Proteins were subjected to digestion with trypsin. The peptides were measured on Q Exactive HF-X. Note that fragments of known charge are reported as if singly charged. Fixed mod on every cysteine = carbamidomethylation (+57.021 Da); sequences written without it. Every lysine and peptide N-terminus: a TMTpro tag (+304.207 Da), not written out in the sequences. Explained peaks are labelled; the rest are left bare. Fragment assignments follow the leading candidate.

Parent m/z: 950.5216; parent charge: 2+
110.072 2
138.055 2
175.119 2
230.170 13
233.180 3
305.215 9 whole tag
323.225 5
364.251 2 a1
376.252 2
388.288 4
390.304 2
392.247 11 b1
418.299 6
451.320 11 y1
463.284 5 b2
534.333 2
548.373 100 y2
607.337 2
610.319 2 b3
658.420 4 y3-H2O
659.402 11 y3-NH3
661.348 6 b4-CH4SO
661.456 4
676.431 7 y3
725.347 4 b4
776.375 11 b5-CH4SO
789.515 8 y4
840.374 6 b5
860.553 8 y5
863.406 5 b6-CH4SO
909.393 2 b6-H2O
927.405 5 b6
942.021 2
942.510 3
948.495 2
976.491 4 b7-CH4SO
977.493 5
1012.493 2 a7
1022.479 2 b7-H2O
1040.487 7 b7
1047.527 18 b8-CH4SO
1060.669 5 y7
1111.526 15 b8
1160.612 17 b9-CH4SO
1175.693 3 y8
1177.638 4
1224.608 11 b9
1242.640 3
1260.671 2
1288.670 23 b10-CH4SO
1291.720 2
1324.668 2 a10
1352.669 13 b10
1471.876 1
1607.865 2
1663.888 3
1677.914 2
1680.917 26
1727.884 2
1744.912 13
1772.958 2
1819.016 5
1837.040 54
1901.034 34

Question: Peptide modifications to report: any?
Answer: Modified: yes (oxidation on M3).

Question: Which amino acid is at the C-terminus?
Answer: The residue is lysine (K).

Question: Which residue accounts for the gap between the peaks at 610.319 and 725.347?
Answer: Delta = 115.028; match: aspartate (D) (residue mass 115.027).

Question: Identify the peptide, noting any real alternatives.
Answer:
1) SAM(ox)DDSLALQPK (very high)

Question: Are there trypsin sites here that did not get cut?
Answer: None were missed.

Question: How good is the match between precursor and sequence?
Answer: The m/z calculates to 950.5207, so the error is +0.9 ppm.